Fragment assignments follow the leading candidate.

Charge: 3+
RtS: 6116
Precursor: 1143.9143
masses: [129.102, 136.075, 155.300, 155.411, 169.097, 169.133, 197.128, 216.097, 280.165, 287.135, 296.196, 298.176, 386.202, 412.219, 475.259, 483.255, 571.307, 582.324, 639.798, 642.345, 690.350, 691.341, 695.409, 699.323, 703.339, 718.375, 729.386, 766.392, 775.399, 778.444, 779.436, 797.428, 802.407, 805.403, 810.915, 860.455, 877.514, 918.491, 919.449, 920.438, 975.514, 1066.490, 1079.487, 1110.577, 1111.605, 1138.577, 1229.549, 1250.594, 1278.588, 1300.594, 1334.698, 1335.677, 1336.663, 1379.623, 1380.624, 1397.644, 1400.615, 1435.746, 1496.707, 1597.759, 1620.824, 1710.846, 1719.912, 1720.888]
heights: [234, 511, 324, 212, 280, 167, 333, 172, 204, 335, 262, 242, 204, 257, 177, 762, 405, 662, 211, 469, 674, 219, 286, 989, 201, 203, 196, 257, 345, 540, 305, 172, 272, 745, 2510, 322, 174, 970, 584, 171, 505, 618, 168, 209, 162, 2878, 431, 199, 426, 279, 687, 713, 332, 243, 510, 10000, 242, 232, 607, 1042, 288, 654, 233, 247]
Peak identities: 475.259 (y4), 690.350 (y6 +SQ), 1066.490 (y9 +FND), 1229.549 (y10 +Y), 1300.594 (y11 +A), 1397.644 (y12 +P), 699.323 (y12(2+)), 1496.707 (y13 +V), 1597.759 (y14 +T), 1710.846 (y15 +I), 571.307 (b5), 642.345 (b6 +A), 805.403 (b7 +Y), 918.491 (b8 +L), 975.514 (b9 +G), 1138.577 (b10 +Y), 1334.698 (b12 +PV), 1435.746 (b13 +T), 718.375 (b13(2+)), 775.399 (b14(2+) +N), 1620.824 (b15 +A), 810.915 (b15(2+)), 860.455 (b16(2+) +V), 1379.623 (y12-H2O), 1380.624 (y12-NH3), 766.392 (b14-H2O(2+)), 802.407 (b15-NH3(2+)), 1110.577 (a10), 169.097 (int. PA), 169.133 (int. PV-CO), 197.128 (int. PV), 216.097 (int. TN), 280.165 (int. PVT-H2O), 287.135 (int. TNA), 298.176 (int. PVT), 386.202 (int. VTNA), 412.219 (int. PVTN), 483.255 (int. PVTNA), 582.324 (int. PVTNAV), 136.075 (immonium Y)
Sequence: KEIAEAYLGYPVTNAVITVPAYFNDSQRQAT - confident
Modifications: none
Molecular formula: C155H237N39O49
Cleavages seen: 19 of 30
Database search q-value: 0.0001
From protein: Heat shock 70 kDa protein 1A (HSPA1A, P0DMV8)
Position in protein: 128-158
Species: Homo sapiens
Measured neutral mass: 3428.721 Da
Residues whose order the peaks leave open: K1-E5, P11-V12, F23-D25, S26-Q27, R28-T31

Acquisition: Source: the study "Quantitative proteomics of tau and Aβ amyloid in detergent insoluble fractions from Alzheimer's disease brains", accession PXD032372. This sample is of Homo sapiens origin. Recorded for this sample: material: frontal cortex; clinical group: Alzheimer's disease. Enzyme: Lys-N. Fragmentation was carried out by HCD, with Orbitrap Eclipse as the instrument.